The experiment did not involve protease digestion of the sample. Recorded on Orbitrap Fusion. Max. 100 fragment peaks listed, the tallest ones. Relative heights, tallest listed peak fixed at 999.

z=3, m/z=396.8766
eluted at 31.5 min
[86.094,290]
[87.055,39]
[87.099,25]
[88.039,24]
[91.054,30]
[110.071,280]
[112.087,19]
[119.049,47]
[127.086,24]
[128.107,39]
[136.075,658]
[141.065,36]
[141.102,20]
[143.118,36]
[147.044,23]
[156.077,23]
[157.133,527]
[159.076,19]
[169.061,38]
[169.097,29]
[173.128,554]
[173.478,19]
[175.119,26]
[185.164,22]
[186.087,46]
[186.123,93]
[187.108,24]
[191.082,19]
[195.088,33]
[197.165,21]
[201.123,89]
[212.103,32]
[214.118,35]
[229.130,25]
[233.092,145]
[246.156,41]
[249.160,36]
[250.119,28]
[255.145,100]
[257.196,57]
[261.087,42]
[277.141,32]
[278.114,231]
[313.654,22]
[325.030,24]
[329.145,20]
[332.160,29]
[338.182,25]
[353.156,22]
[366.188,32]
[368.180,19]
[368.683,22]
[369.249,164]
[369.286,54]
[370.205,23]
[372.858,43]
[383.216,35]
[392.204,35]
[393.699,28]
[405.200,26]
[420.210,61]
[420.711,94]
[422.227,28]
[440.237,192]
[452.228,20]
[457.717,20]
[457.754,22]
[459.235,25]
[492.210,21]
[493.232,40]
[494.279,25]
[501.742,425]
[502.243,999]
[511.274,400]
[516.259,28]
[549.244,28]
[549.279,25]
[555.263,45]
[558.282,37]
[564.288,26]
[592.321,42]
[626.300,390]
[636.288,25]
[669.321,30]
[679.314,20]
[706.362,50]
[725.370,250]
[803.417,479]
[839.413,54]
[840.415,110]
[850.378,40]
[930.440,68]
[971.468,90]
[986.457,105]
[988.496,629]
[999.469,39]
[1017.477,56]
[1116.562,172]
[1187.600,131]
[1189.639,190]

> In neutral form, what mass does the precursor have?
The value is 1187.608 Da, the product of (m/z − 1.00728) and 3.

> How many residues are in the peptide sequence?
It contains 11 residues.

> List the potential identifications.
{"SIANPNSLHHV": 0.99}

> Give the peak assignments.
y9 988.50, a2 173.13, y7 803.42, imm(H) 110.07, y2 255.15, y9-NH3 971.47, b2 201.12, y6 706.36, y5 592.32, imm(N) 87.06, y3 392.20, y7-NH3^2 393.70, internal-PNSLH 549.28, internal-SLH 338.18, y8^2 459.24, internal-NSLH 452.23
Apparently also in the isolation window: ALYNVDAGHRA, 3+, precursor 396.20. Ions: y2 246.16, y3 383.22, y4 440.24, y5 511.27, y6 626.30, y7 725.37, y8 839.41